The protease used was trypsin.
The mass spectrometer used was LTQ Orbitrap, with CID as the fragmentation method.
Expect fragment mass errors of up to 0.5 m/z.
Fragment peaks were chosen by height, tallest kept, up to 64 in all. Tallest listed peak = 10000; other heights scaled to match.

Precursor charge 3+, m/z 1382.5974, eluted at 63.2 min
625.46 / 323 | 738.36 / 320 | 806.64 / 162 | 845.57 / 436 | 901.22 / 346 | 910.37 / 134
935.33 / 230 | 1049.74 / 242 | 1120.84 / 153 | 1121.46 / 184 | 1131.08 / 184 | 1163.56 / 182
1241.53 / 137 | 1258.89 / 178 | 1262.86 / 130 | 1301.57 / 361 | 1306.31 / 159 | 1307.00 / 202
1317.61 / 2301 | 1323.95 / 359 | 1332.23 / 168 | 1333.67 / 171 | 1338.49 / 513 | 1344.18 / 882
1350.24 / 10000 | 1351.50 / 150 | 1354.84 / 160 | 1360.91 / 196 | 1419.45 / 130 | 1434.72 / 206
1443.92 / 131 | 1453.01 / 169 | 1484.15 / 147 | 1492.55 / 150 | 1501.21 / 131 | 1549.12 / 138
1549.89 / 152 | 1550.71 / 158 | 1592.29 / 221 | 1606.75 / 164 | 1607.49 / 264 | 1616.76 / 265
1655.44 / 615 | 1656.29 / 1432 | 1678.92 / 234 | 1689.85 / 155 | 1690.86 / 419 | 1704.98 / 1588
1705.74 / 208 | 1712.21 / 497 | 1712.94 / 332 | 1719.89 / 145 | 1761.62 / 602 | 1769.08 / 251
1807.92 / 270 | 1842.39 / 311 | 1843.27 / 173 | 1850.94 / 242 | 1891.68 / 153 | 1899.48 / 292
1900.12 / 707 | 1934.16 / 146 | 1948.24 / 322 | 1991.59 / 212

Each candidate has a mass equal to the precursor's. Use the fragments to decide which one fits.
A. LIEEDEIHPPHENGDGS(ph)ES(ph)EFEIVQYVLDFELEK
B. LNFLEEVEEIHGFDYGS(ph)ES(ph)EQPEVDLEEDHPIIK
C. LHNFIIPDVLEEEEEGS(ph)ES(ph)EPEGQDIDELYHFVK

Answer: C

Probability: 99%
Annotation: 625.46 b5; 738.36 b6; 845.57 y14^2; 1049.74 b9; 1350.24 precursor-H3PO4^3; 1434.72 b24^2; 1607.49 y27-H3PO4^2; 1656.29 y27^2; 1678.92 b14; 1704.98 y28^2; 1712.21 y29-H3PO4^2; 1761.62 y29^2; 1769.08 y30-H3PO4^2; 1807.92 b15; 1842.39 y31-H3PO4^2; 1899.48 y32-H3PO4^2; 1948.24 y32^2; 1991.59 b33-H2O^2